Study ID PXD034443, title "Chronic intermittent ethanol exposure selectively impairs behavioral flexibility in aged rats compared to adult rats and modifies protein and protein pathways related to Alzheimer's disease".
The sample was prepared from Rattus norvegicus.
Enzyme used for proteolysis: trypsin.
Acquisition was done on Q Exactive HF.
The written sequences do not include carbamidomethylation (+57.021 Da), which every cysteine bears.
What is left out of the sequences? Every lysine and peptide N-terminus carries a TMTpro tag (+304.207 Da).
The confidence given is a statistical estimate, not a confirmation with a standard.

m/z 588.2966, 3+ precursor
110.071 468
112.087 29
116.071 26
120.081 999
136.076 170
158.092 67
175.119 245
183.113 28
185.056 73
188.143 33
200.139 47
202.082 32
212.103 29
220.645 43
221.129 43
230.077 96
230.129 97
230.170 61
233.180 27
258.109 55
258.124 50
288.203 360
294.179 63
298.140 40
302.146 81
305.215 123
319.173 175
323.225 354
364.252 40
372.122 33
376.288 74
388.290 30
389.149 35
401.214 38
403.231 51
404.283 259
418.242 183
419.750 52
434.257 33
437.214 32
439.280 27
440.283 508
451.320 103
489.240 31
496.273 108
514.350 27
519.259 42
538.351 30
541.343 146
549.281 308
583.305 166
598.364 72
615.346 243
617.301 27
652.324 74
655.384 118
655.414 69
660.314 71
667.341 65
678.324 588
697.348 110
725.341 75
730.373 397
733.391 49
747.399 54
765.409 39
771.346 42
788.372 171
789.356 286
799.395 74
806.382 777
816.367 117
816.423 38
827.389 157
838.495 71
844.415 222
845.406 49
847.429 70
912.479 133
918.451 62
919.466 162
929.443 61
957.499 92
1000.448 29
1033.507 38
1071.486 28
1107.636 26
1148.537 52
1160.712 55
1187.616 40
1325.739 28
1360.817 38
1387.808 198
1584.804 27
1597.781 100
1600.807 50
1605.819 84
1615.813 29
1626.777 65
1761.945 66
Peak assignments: {"175.12": "y1", "319.17": "y3", "418.24": "y4", "549.28": "y5", "678.32": "y6", "806.38": "y7", "919.47": "y8", "1033.51": "y9", "1148.54": "y10", "615.35": "b2", "730.37": "b3", "844.42": "b4", "957.50": "b5", "158.09": "y1-NH3", "302.15": "y3-NH3", "401.21": "y4-NH3", "660.31": "y6-H2O", "788.37": "y7-H2O", "789.36": "y7-NH3", "827.39": "b4-NH3", "816.42": "a4", "202.08": "internal DN-CO", "230.08": "internal DN", "258.11": "internal QE", "389.15": "internal QEM", "112.09": "Imm-R-NH3", "120.08": "Imm-F", "136.08": "Imm-Y", "305.22": "cleaved tag"}
Suggested sequence: FYDNIQEMVGSR (0.99)
Modifications: only the fixed ones; Elemental formula: C71[13C]7H120N18[15N]2O24S; Theoretical neutral mass: 1761.8681 Da; Bond coverage: 9 of 11; Neutral mass: 1761.868 Da; Order not shown by the fragments: F1-Y2, G10-S11